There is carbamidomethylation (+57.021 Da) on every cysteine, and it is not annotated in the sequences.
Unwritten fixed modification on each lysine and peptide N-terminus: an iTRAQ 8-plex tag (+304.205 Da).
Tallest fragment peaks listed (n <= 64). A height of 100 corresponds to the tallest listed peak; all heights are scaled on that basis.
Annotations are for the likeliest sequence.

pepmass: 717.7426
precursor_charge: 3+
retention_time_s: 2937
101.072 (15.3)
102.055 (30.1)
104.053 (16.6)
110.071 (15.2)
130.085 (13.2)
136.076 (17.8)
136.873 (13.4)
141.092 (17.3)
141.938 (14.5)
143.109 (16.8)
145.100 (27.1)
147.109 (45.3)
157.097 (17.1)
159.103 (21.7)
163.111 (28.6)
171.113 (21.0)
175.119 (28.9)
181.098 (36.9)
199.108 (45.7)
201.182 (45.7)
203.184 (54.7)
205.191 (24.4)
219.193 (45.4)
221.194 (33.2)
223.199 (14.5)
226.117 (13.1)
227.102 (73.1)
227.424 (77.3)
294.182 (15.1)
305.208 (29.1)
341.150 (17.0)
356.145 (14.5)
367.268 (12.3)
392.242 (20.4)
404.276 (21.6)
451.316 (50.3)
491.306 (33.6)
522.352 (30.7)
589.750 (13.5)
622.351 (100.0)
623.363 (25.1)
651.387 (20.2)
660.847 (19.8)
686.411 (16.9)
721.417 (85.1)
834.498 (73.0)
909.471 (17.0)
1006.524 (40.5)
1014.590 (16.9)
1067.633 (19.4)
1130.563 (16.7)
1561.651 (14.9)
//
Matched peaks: 451.316 y1, 522.352 y2, 651.387 y3, 909.471 y5, 1006.524 y6, 392.242 b1, 491.306 b2, 622.351 b3, 721.417 b4, 834.498 b5, 1014.590 b7-H2O, 356.145 int(PEE), 102.055 imm(E), 104.053 imm(M), 305.208 whole tag
Leading candidate: SVMVLPTIPEEEAK (99%)
Mods: only the fixed ones | Calculated monoisotopic mass: 2150.2118 Da | Matched intensity: 37% | Cleavage: one end was not made by the enzyme

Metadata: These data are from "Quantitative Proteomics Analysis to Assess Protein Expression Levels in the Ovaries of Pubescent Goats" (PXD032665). Sample source (organism): Capra hircus. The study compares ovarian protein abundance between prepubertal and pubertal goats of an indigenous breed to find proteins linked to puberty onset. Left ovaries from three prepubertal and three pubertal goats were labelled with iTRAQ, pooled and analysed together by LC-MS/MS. Sample details: strain: Anhui white goat; material: ovary; itraq mix: prepubertal and pubertal ovaries. Proteolytic enzyme: trypsin. The mass spectrometer was Q Exactive HF.